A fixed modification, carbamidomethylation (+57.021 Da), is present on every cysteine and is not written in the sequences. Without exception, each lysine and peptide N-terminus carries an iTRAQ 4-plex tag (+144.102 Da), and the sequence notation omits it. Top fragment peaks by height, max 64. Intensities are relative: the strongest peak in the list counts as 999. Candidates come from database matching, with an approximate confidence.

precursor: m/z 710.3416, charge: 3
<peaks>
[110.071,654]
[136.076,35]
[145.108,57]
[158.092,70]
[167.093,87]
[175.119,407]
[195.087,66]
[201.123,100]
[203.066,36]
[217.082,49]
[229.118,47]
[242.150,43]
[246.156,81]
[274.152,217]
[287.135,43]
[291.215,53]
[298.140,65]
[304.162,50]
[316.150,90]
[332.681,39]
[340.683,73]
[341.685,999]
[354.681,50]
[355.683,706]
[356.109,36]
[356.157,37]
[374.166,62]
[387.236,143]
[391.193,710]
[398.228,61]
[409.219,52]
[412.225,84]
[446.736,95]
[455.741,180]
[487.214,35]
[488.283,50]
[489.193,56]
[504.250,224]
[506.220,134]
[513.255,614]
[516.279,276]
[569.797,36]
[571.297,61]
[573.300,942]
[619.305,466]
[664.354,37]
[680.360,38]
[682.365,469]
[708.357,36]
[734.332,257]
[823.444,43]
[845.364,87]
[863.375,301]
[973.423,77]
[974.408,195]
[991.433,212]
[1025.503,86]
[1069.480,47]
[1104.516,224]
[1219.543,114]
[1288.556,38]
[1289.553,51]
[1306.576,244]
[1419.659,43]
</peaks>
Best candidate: ELEGHISDLQEDLDSER
Confidence: 99%
Mods: only the fixed ones | Monoisotopic mass: 2128.0042 Da | Mass error: -0.6 ppm | Backbone bonds with an ion: 16 of 16
Annotated peaks: y1 (175.12) | y2 (304.16) | y3 (391.19) | y4 (506.22) | y5 (619.31) | y6 (734.33) | y7 (863.38) | y8 (991.43) | y9 (1104.52) | y10 (1219.54) | y11 (1306.58) | y12 (1419.66) | b1 (274.15) | b2 (387.24) | b3 (516.28) | b4 (573.30) | b5^2+ (355.68) | b6 (823.44) | b6^2+ (412.23) | b7^2+ (455.74) | b8 (1025.50) | b8^2+ (513.26) | b9^2+ (569.80) | y1-NH3 (158.09) | y2-NH3 (287.14) | y3-NH3 (374.17) | y4-NH3 (489.19) | y7-H2O (845.36) | y8-H2O (973.42) | y8-NH3 (974.41) | y8-H2O^2+ (487.21) | y11-H2O (1288.56) | y11-NH3 (1289.55) | b7-H2O^2+ (446.74) | b8-H2O^2+ (504.25) | a1 (246.16) | a3 (488.28) | int. GH-CO (167.09) | int. GH (195.09) | int. IS (201.12) | int. SD (203.07) | int. SE (217.08) | int. DL (229.12) | int. LQ (242.15) | int. ISD-H2O (298.14) | int. ISD (316.15) | immonium H (110.07) | whole tag (145.11)

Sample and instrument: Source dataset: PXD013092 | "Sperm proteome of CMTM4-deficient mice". Sampled organism(s): Mus musculus. Sample conditions: material: sperm; itraq mix: Cmtm4 knockout and wild type. Protease used: trypsin. Mass spectrometer used: Q Exactive.